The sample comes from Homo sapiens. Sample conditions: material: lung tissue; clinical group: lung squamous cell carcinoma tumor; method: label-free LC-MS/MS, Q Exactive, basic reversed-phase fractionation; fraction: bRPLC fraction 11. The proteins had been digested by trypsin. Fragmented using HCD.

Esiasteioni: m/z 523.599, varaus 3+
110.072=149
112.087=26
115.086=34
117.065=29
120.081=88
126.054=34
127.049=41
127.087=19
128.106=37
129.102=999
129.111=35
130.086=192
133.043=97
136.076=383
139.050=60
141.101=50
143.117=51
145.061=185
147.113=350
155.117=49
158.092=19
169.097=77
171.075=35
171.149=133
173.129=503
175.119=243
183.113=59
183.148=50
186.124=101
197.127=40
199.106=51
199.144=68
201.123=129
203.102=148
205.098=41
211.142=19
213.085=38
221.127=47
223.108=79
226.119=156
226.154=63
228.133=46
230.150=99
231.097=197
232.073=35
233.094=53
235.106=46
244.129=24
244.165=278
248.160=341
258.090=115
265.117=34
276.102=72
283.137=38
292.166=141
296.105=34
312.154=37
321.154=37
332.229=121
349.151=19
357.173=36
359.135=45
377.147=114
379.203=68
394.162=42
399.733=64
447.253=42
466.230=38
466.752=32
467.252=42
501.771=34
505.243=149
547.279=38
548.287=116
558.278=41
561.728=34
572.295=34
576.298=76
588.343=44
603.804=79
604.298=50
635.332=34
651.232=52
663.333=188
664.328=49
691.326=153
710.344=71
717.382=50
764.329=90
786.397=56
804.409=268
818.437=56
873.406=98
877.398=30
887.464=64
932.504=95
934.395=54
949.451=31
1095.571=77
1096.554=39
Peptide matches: {"(+43.01)-TVTEYKIDEDGKK": "99%"}
Theoretical neutral mass: 1567.7730 Da
Share of listed intensity explained: 39%
Backbone bonds with an ion: 10 of 12
Species: Homo sapiens
Matched peaks: a_1+ 117.065, y_1-H2O+ 129.102, y_1-NH3+ 130.086, imm Y 136.076, b_1+ 145.061, y_1+ 147.113, b_2-H2O+ 226.119, b_2+ 244.129, y_3+ 332.229, TEY internal 394.162, y_4+ 447.253, y_8++ 466.752, y_9++ 548.287, y_5+ 576.298, y_10-H2O++ 603.804, y_10-NH3++ 604.298, y_11++ 663.333, y_6+ 691.326, y_7-H2O+ 786.397, y_7+ 804.409, y_8+ 932.504, y_9+ 1095.571